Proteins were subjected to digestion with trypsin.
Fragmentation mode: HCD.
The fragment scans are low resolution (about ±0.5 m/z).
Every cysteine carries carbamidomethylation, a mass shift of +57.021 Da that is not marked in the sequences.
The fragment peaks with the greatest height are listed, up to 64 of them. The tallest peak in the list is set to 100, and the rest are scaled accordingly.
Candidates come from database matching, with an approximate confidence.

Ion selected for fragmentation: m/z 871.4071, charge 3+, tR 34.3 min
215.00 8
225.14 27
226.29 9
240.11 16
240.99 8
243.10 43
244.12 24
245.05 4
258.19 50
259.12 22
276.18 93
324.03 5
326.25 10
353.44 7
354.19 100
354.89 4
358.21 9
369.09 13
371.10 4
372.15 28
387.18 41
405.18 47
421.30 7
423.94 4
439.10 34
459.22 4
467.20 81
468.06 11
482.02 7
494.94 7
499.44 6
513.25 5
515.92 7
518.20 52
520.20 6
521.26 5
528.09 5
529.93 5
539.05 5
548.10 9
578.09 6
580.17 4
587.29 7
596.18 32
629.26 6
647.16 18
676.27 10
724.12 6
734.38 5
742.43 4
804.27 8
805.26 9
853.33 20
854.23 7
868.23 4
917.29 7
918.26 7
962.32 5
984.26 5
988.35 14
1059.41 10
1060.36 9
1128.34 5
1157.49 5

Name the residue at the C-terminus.
It is lysine (K).

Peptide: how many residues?
It contains 24 residues.

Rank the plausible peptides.
1) (-17.03)-QLEGHQQLAAYYTEESGHASANPK, 99%

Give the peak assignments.
215.00 y4++ | 225.14 b2+ | 326.25 a3+ | 354.19 b3+ | 358.21 y3+ | 459.22 b8++ | 494.94 b9++ | 548.10 b5+ | 587.29 y6+ | 676.27 b6+ | 804.27 b7+ | 917.29 b8+ | 988.35 b9+ | 1059.41 b10+

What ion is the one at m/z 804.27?
You are looking at b7+ at m/z 804.27, which corresponds to the first 7 residues (QLEGHQQ), charge 1+.

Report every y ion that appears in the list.
y3, y4 and y6.

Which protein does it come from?
Polyketide synthase PksN (pksN, O31782), residues 907 to 930.